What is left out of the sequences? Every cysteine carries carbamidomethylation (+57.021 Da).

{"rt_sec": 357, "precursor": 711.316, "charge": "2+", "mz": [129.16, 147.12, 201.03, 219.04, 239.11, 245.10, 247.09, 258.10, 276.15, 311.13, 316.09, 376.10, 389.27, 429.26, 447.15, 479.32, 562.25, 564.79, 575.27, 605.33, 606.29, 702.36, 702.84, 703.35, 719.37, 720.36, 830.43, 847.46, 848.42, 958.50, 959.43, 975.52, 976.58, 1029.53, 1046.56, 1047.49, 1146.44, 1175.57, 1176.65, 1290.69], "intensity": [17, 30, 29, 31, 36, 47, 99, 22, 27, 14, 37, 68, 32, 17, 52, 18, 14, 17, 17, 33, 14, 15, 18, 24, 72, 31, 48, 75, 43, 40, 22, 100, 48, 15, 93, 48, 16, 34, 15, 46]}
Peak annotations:
147.12 y1 +K
276.15 y2 +E
389.27 y3 +I
605.33 y5 +SE
719.37 y6 +N
847.46 y7 +Q
975.52 y8 +Q
1046.56 y9 +A
1175.57 y10 +E
1290.69 y11 +D
247.09 b2 +MD
376.10 b3 +E
447.15 b4 +A
575.27 b5 +Q
703.35 b6 +Q
1146.44 b10
129.16 y1-H2O
258.10 y2-H2O
830.43 y7-NH3
958.50 y8-NH3
479.32 y8-H2O++
1029.53 y9-NH3
429.26 b4-H2O
219.04 a2
606.29 y5 isotope
720.36 y6 isotope
848.42 y7 isotope
959.43 y8-NH3 isotope
976.58 y8 isotope
1047.49 y9 isotope
1176.65 y10 isotope
Best hit: MDEAQQNSEIEK
Confidence in the match: confident
Could also be: n/a
Chemical formula: C56H92N16O25S
Theoretical neutral mass: 1420.6140 Da
Matched intensity: 85%
Taxon: Nitrosopumilus maritimus
Precursor neutral mass: 1420.617 Da

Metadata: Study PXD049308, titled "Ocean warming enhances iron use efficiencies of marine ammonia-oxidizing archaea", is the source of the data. The sample originates from Nitrosopumilus maritimus SCM1. Conditions of this sample: strain: SCM1; material: whole cells; medium: trace metal clean medium with 1 mM ammonia. Enzymatic digestion was performed using trypsin. What were the spectra measured on? Orbitrap Fusion. Fragment tolerance: 0.5 m/z.